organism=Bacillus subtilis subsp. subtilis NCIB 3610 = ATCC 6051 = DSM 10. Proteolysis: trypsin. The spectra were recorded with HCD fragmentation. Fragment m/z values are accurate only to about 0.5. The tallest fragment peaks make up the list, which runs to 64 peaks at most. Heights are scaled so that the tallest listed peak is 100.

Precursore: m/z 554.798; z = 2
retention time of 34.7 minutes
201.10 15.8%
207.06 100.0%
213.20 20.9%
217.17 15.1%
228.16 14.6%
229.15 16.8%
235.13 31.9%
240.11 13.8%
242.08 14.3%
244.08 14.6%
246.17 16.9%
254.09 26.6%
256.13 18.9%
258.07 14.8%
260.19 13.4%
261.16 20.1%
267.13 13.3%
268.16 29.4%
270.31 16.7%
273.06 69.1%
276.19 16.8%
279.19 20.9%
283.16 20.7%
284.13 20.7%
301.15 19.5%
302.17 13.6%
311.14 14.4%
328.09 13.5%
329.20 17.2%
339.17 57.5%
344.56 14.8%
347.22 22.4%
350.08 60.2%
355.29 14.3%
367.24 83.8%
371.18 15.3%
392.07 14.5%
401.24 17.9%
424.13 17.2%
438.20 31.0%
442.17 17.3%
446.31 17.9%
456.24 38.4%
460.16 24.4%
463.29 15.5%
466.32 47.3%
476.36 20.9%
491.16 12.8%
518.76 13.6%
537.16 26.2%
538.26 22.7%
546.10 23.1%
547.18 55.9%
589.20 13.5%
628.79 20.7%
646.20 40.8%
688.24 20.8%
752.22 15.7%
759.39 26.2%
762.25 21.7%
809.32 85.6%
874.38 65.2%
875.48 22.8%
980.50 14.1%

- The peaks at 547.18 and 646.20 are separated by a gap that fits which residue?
  Delta = 99.02; match: valine (V) (residue mass 99.07).

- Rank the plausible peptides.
  AYDLVTAEVK
Confidence: firm, 99%
Also possible: -

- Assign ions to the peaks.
  207.06 (a2), 235.13 (b2), 246.17 (y2), 350.08 (b3), 438.20 (y8^2), 446.31 (y4), 547.18 (y5), 646.20 (y6), 759.39 (y7), 874.38 (y8), 875.48 (y8 M+1)

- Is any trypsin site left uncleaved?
  Zero.